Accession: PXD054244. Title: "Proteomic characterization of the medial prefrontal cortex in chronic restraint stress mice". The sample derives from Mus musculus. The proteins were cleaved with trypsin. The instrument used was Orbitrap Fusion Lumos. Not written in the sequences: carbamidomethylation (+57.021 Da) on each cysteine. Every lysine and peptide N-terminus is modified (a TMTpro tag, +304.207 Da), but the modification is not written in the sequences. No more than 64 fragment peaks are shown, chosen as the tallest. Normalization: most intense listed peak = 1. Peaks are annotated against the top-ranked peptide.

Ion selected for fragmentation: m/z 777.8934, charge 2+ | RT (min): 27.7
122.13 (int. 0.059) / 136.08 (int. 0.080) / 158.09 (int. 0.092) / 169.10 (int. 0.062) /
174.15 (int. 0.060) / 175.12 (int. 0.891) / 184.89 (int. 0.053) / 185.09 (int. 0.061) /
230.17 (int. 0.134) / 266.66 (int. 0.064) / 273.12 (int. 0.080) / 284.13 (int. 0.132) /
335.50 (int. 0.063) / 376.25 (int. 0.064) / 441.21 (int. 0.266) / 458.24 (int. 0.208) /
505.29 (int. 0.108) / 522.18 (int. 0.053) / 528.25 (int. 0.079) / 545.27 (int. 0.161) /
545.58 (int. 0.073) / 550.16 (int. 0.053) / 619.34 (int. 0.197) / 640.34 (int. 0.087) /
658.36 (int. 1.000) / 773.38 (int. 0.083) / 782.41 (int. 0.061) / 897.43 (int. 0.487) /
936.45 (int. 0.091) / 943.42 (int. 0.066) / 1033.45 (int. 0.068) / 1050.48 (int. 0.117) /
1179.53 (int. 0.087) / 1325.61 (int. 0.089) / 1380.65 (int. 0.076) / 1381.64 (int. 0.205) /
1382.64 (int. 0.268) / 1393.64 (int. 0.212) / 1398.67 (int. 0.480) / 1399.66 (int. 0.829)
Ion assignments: 136.08 is immonium Y, 158.09 is y1-NH3, 169.10 is internal PA, 175.12 is y1, 185.09 is internal SP, 273.12 is y2-NH3, 284.13 is internal PAD, 376.25 is b1, 441.21 is y4-NH3, 458.24 is y4, 505.29 is b2, 528.25 is y5-NH3, 545.27 is y5, 619.34 is b3, 640.34 is y6-H2O, 658.36 is y6, 773.38 is y7, 782.41 is b4, 897.43 is b5, 936.45 is y8, 1033.45 is y9-NH3, 1050.48 is y9, 1179.53 is y10
Best hit: AENYDISPADR, probability 99%
Error: +4.9 ppm; Bond coverage: 8 of 10; From protein: Ubiquitin-like modifier-activating enzyme 1 (Uba1, Q02053); Precursor neutral mass: 1553.772 Da; Stretches of unproven order: P8-D10